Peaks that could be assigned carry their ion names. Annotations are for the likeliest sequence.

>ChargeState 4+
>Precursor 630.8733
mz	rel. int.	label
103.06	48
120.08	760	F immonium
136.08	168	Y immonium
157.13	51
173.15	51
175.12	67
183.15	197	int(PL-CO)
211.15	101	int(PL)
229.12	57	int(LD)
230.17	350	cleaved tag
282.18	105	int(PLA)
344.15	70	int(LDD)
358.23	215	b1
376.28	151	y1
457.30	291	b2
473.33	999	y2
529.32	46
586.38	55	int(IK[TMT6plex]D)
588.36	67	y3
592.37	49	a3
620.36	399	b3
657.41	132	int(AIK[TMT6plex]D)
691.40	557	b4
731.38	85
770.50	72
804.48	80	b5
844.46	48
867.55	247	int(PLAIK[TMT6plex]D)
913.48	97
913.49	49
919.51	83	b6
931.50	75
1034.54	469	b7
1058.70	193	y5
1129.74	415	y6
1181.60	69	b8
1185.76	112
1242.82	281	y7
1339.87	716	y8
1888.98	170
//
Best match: [TMT6plex]-QVYALDDFPLAIK[TMT6plex]DPK[TMT6plex]
Match probability: 99%
Modified residues: a TMT 6/10/11-plex tag on the N-terminus, a TMT 6/10/11-plex tag on K13 and a TMT 6/10/11-plex tag on K16
Calculated monoisotopic mass: 2519.4608 Da
Bond coverage: 14 of 15
Protein: Nitrous-oxide reductase (nosZ, Q59105)
Species: Cupriavidus necator
Residues whose order the peaks leave open: I12-K13

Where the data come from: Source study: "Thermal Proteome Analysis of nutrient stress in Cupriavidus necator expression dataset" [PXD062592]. Taxonomy: Cupriavidus necator H16. Protease used: trypsin. The data come from Q Exactive. Fragment peaks have been charge-reduced to 1+ wherever their charge could be determined.